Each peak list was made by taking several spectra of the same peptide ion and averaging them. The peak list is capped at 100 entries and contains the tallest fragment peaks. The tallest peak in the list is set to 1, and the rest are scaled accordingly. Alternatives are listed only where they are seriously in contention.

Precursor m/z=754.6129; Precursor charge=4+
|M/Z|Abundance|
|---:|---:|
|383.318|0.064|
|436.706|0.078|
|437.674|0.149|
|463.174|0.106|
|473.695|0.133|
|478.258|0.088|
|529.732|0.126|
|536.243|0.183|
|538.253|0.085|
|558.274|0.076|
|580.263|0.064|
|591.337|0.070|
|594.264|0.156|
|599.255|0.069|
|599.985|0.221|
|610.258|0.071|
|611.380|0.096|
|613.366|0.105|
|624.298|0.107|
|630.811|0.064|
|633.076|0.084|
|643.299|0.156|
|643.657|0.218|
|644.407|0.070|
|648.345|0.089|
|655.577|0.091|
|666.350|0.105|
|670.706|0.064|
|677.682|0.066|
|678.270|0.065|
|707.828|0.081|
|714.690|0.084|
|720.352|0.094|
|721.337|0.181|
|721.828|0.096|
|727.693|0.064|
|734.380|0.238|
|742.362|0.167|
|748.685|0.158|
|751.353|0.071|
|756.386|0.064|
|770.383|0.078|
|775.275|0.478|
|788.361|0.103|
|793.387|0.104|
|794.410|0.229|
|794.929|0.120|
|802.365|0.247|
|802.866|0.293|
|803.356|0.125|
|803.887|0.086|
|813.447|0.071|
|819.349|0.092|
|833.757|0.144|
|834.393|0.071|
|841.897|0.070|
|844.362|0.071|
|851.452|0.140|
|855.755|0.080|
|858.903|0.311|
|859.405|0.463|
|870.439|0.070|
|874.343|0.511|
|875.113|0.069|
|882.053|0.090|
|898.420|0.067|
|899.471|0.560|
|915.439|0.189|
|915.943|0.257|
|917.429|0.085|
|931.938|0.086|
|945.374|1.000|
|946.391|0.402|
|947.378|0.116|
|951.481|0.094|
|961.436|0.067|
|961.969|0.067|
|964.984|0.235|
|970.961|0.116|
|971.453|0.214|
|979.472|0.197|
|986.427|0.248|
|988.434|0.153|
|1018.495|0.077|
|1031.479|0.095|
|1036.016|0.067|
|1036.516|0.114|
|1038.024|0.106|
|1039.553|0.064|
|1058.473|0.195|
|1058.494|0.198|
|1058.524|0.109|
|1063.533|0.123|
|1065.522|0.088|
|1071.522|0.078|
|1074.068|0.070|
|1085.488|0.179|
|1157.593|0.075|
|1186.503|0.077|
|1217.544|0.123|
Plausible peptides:
* RDTGDDDVAIQILYC[Carbamidomethyl]GIC[Carbamidomethyl]HSDLHTIK (prob. 90%)
PTMs: carbamidomethylation on C15 and carbamidomethylation on C18
Formula: C127H203N37O44S2
Matched intensity: 41%
Bond coverage: 10 of 25
Fragment annotation: 945.374 b9, 874.343 b8, 775.275 b7, 859.405 b15-H2O^2, 946.391 b9 isotope, 858.903 y14^2, 802.866 y13^2 isotope, 915.943 y15^2 isotope, 802.365 y13^2, 971.453 y16-NH3^2 isotope, 979.472 y16^2, 1058.473 b10, 915.439 y15^2, 437.674 b8^2, 529.732 b10^2, 803.356 y13^2 2nd isotope, 970.961 y16-NH3^2, 1036.516 y17^2 isotope, 788.361 b14^2, 611.380 y5, 714.690 y18^3, 1071.522 y18^2, 1186.503 b11, 813.447 y7, 1036.016 y17^2

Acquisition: The origin of the sample is Zea mays. Fragmentation was carried out by CID.